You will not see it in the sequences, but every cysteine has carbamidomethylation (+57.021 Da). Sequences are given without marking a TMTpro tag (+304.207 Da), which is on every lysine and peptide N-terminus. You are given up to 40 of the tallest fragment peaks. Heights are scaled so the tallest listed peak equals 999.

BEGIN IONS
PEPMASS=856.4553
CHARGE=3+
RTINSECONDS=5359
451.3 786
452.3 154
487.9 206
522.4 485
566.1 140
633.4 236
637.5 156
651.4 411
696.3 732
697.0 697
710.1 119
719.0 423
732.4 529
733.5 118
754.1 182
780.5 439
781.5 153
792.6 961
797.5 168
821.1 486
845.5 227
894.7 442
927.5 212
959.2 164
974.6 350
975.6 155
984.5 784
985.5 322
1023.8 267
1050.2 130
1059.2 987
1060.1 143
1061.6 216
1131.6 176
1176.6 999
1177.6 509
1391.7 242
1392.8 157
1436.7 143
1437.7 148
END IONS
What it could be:
1) AVSAVLESDPYFGFEEAK: secure
Modified residues: only the fixed ones; Monoisotopic mass: 2566.3452 Da; Precursor mass error: -0.4 ppm; Bond coverage: 14 of 17; Protein match: 4'-phosphopantetheine phosphatase (PANK4, Q9NVE7); Position in protein: 573-590; Organism: Homo sapiens; Neutral mass: 2566.344 Da; Order not shown by the fragments: A1-A4
Labelled peaks: 1176.6 -> b9 | 1059.2 -> b17++ | 792.6 -> b12++ | 451.3 -> y1 | 984.5 -> y6 | 696.3 -> y9++ | 732.4 -> b5 | 1177.6 -> b9 isotope | 821.1 -> b13++ | 522.4 -> y2 | 894.7 -> b14++ | 780.5 -> y4 | 719.0 -> b11++ | 651.4 -> y3 | 974.6 -> b7 | 985.5 -> y6 isotope | 1023.8 -> b16++ | 1391.7 -> y9 | 633.4 -> b4 | 845.5 -> b6 | 1061.6 -> b8 | 927.5 -> y5 | 487.9 -> b7++ | 754.1 -> y10++ | 1131.6 -> y7 | 797.5 -> y11++ | 959.2 -> b15++ or y14-H2O++ | 1392.8 -> y9 isotope | 637.5 -> b10++ | 975.6 -> b7 isotope | 452.3 -> y1 isotope | 781.5 -> y4 isotope | 1437.7 -> b11 isotope | 1436.7 -> b11 | 1050.2 -> b17-H2O++ | 710.1 -> b11-H2O++ | 733.5 -> b5 isotope

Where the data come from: Material from Homo sapiens was analysed. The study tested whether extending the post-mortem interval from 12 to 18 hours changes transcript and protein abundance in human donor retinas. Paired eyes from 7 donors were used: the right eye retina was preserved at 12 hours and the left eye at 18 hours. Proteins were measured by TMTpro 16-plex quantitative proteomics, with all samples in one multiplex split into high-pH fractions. The sample: material: retina (macular punch inferior to fovea); mixed in multiplex: post-mortem interval 12 h and 18 h, 7 donors; fraction: high pH fraction 26% acetonitrile. Proteolysis: trypsin. The instrument was Orbitrap Eclipse, and the fragmentation method was CID. Fragment m/z values are accurate only to about 0.5.